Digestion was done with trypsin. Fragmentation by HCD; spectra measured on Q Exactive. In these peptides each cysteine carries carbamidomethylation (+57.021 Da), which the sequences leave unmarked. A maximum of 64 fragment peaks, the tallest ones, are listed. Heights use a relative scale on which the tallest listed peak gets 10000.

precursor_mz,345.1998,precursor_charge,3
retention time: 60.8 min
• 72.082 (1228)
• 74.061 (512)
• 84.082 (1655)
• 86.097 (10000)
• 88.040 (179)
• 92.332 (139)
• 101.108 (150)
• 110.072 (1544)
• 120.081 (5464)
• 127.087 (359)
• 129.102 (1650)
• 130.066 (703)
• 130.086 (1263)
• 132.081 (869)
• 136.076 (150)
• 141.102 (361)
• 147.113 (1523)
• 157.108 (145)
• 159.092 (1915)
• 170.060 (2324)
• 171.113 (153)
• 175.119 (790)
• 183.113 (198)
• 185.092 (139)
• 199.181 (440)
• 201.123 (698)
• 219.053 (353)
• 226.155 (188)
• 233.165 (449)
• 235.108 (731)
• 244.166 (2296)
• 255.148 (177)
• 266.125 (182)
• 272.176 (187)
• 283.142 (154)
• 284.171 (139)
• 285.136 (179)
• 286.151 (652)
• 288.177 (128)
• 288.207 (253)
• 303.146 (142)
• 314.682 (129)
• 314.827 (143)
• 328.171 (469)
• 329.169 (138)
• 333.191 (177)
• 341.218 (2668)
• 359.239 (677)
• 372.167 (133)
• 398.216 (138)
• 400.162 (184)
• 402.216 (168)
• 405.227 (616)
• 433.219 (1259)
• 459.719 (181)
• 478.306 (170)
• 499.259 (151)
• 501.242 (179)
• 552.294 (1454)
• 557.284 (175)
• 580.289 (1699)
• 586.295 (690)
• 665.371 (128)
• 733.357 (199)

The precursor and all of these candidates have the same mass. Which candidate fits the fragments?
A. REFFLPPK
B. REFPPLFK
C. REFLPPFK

Answer A: REFFLPPK. The number of matched b and y ions is 8 for A, 4 for B and 4 for C.

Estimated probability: 99%
Fragment ions:
* 74.061 = y1(2+)
* 84.082 = immonium K-NH3
* 86.097 = immonium L/I
* 101.108 = immonium K
* 120.081 = immonium F
* 129.102 = y1-H2O
* 130.086 = y1-NH3
* 147.113 = y1
* 171.113 = y3(2+)
* 226.155 = y2-H2O
* 244.166 = y2
* 286.151 = b2
* 341.218 = y3
* 405.227 = a3
* 433.219 = b3
* 552.294 = a4
* 580.289 = b4